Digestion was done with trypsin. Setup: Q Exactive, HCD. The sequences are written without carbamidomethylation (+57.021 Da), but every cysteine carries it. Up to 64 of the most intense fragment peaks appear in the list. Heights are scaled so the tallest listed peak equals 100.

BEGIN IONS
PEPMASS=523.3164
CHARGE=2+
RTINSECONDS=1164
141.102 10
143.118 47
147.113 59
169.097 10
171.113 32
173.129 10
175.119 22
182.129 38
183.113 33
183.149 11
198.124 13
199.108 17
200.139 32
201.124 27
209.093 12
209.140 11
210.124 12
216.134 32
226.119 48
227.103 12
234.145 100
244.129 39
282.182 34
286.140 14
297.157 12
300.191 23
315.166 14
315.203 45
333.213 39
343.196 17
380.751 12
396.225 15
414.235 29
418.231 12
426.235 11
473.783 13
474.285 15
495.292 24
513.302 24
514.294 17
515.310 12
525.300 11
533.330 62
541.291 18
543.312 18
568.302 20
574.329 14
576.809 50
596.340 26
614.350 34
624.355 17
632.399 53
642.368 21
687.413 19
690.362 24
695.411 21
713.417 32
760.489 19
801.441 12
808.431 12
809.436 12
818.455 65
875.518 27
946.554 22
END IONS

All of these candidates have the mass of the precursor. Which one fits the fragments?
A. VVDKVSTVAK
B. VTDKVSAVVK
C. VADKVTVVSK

VADKVTVVSK, listed as C. Matched b and y ions: 3 for A, 5 for B and 16 for C.

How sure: 99%
Fragment annotation: a2 143.118, y1 147.113, b2 171.113, int VT-CO 173.129, int VT-H2O 183.113, int VT 201.124, y2-H2O 216.134, y2 234.145, int DK 244.129, int VTV-H2O 282.182, b3 286.140, int VTV 300.191, int ADK 315.166, y3-H2O 315.203, y3 333.213, int DKV 343.196, y7^2 380.751, b4-H2O 396.225, b4 414.235, y9^2 473.783, y9^2 iso1 474.285, b5-H2O 495.292, b5 513.302, y5 533.330, b6-H2O 596.340, b6 614.350, y6 632.399, b7-H2O 695.411, b7 713.417, y7 760.489, y8 875.518, y9 946.554